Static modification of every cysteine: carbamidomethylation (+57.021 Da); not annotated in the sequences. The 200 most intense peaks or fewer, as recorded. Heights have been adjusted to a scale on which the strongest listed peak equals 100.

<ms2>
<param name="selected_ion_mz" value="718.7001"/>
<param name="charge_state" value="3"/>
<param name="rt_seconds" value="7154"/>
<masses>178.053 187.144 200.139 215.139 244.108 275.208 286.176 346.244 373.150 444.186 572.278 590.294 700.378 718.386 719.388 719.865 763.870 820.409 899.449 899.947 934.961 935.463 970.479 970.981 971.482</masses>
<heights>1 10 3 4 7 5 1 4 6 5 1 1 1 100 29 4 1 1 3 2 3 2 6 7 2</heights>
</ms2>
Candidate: TLAASALAYCEGKESLDKAR - 0.90
Mods: only the fixed ones; Theoretical neutral mass: 2153.0787 Da; Precursor error: -0.1 ppm; Matched intensity: 21%; Bond coverage: 5 of 19; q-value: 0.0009; From protein: Imelysin-like domain-containing protein (PP_0909, Q88PE1); Species: Pseudomonas putida; Neutral mass: 2153.078 Da
Peak annotations: 187.144 [a2], 200.139 [internal-KA], 215.139 [b2], 286.176 [b3], 763.870 [y13²⁺], 820.409 [y14²⁺], 899.449 [y16²⁺], 899.947 [y16²⁺ iso1], 934.961 [y17²⁺], 935.463 [y17²⁺ iso1], 970.479 [y18²⁺], 970.981 [y18²⁺ iso1], 971.482 [y18²⁺ iso2]

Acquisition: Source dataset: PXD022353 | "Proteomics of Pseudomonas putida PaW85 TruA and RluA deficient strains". The sample analysed here came from Pseudomonas putida KT2440. enzyme=trypsin. Instrument for these spectra: LTQ Orbitrap XL.